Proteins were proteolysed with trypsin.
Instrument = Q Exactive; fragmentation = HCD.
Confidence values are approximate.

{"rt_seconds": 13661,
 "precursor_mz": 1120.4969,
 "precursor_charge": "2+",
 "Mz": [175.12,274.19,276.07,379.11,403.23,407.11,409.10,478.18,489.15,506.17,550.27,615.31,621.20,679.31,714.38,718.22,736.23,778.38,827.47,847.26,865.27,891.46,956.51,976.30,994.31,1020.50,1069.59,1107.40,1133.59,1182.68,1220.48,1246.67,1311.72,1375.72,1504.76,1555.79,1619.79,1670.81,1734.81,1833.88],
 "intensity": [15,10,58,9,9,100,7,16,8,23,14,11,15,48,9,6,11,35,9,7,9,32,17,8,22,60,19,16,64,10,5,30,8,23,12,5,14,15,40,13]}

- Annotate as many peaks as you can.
  175.12 is y1 | 274.19 is y2 | 403.23 is y3 | 550.27 is y4 | 679.31 is y5 | 778.38 is y6 | 891.46 is y7 | 1020.50 is y8 | 1133.59 is y9 | 1246.67 is y10 | 1375.72 is y11 | 1504.76 is y12 | 1619.79 is y13 | 1734.81 is y14 | 1833.88 is y15 | 276.07 is b2 | 407.11 is b3 | 506.17 is b4 | 621.20 is b5 | 736.23 is b6 | 865.27 is b7 | 994.31 is b8 | 1107.40 is b9 | 1220.48 is b10 | 615.31 is y5-CH4SO | 714.38 is y6-CH4SO | 827.47 is y7-CH4SO | 956.51 is y8-CH4SO | 1069.59 is y9-CH4SO | 1182.68 is y10-CH4SO | 1311.72 is y11-CH4SO | 1555.79 is y13-CH4SO | 1670.81 is y14-CH4SO | 718.22 is b6-H2O | 847.26 is b7-H2O | 976.30 is b8-H2O | 379.11 is a3 | 478.18 is a4 | 489.15 is internal DDEE

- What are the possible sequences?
  C(+57.02)DMVDDEEIIELVEM(+15.99)EVR
Conf.: near certain, 99%
Competing matches: nothing close

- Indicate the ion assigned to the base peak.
  At m/z 407.11: b3, corresponding to the first 3 residues (CDM), charge 1+.